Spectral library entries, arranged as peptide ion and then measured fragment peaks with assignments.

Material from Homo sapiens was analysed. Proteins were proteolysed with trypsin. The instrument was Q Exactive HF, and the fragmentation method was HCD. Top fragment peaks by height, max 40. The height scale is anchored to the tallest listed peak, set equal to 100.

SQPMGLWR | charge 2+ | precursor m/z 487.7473
120.080; 1
126.055; 1
153.101; 9
154.049; 1
158.092; 1 (y1-NH3)
159.091; 4 (W immonium)
164.033; 7
171.075; 1
175.118; 10 (y1)
181.060; 17
188.102; 2 (a2)
189.839; 1
198.086; 2 (b2-H2O)
199.070; 7 (b2-NH3)
201.105; 11 (internal PM-CO)
216.097; 22 (b2)
229.099; 4 (internal PM)
286.120; 7 (internal PMG)
327.144; 1
344.170; 5 (y2-NH3)
361.196; 4 (y2)
371.210; 5
380.200; 11 (y6 2+)
399.204; 5 (internal PMGL)
435.224; 2
446.269; 1
474.281; 2 (y3)
514.276; 2 (y4-NH3)
531.301; 27 (y4)
541.292; 1
547.316; 2
557.287; 2
585.279; 2 (internal PMGLW)
645.316; 1 (y5-NH3)
662.340; 23 (y5)
741.385; 4
742.368; 7 (y6-NH3)
759.392; 100 (y6)
761.385; 1
870.425; 4 (y7-NH3)
Estimated confidence: 99%

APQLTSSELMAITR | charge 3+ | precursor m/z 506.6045
120.081; 10
136.076; 4
157.133; 6 (internal AI-CO)
158.093; 5 (y1-NH3)
169.133; 7
175.092; 4 (internal MA-CO)
175.119; 21 (y1)
185.128; 3 (internal AI)
199.071; 5 (internal SE-H2O)
199.180; 5
203.085; 5 (internal MA)
215.138; 5 (internal LT)
217.081; 4 (internal SE)
217.137; 6
226.118; 17 (internal PQ)
259.140; 16 (y2-NH3)
276.166; 16 (y2)
297.156; 6 (b3)
316.168; 4 (internal LMA)
339.203; 13 (internal PQL)
372.225; 4 (y3-NH3)
389.250; 36 (y3)
410.239; 8 (b4)
422.239; 8
440.250; 7 (internal PQLT)
460.287; 100 (y4)
493.276; 4 (b5-H2O)
511.288; 7 (b5)
576.316; 5
580.307; 5 (b6-H2O)
591.327; 73 (y5)
649.324; 5
667.340; 5 (b7-H2O)
671.328; 3
704.412; 17 (y6)
778.377; 4
784.415; 5
796.382; 11 (b8-H2O)
814.393; 18 (b8)
927.479; 7 (b9)
Estimated confidence: 99%

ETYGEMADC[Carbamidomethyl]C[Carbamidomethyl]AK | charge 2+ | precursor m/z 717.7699
130.086; 4 (y1-NH3)
136.064; 3
136.076; 100 (Y immonium)
140.070; 20
147.113; 6 (y1)
158.081; 7
167.081; 5
185.093; 13
187.071; 19 (internal GE)
193.097; 4 (internal YG-CO)
195.076; 10
203.103; 12 (a2)
213.087; 26 (b2-H2O)
218.151; 7 (y2)
221.092; 15 (internal YG)
231.098; 12 (b2)
237.123; 10
318.111; 9 (internal GEM)
321.068; 5 (internal C[Carbamidomethyl]C[Carbamidomethyl])
322.140; 6 (internal TYG)
330.146; 6
347.102; 6 (internal ADC[Carbamidomethyl])
350.135; 22 (internal YGE)
358.139; 10
376.150; 12 (b3-H2O)
378.179; 14 (y3)
392.105; 4 (internal C[Carbamidomethyl]C[Carbamidomethyl]A)
433.170; 7 (b4-H2O)
451.187; 4 (b4)
538.210; 34 (y4)
562.214; 6 (b5-H2O)
653.238; 33 (y5)
724.274; 45 (y6)
855.315; 47 (y7)
966.341; 5 (y8-H2O)
984.358; 14 (y8)
1023.376; 5 (y9-H2O)
1041.384; 44 (y9)
1061.406; 3
1204.444; 14 (y10)
Estimated confidence: 99%